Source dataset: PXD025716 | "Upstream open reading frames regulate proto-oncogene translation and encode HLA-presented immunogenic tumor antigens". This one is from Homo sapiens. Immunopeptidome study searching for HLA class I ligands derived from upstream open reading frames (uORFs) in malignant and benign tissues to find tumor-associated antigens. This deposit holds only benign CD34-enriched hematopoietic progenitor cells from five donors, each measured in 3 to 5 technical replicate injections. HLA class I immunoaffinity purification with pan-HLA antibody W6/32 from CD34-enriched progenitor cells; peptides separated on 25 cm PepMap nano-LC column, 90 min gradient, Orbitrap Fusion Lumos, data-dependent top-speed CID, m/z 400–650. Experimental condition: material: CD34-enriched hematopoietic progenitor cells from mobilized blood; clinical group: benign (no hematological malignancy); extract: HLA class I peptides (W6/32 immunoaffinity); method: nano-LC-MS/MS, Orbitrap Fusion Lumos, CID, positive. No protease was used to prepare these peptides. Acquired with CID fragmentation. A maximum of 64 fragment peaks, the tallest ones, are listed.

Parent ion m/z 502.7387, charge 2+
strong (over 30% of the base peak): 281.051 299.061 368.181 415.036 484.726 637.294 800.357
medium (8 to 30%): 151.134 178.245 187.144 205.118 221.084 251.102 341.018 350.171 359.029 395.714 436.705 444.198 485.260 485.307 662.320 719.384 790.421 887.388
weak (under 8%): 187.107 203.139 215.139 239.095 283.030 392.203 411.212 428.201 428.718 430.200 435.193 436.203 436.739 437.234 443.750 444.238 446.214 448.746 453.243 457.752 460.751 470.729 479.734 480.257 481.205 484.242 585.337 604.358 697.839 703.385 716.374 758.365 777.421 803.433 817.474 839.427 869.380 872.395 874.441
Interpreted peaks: 187.107 y2-H2O, 205.118 y2, 350.171 y3-H2O, 368.181 y3, 435.193 b8-H2O++, 444.198 b8++, 481.205 b4, 637.294 b6, 800.357 b7, 869.380 b8-H2O, 887.388 b8
Peptide matches:
* DHDIGVYSV | high
Mods: none
Molecular formula: C44H65N11O16
Theoretical neutral mass: 1003.4611 Da
Mass error: +1.8 ppm
Bond coverage: 4 of 8
Organism: Homo sapiens
Observed mass: 1003.463 Da
Probable co-eluting peptide: TLADLVHHV (2+), giving 215.139 b2, 392.203 y3, 604.358 y5, 719.384 y6, 790.421 y7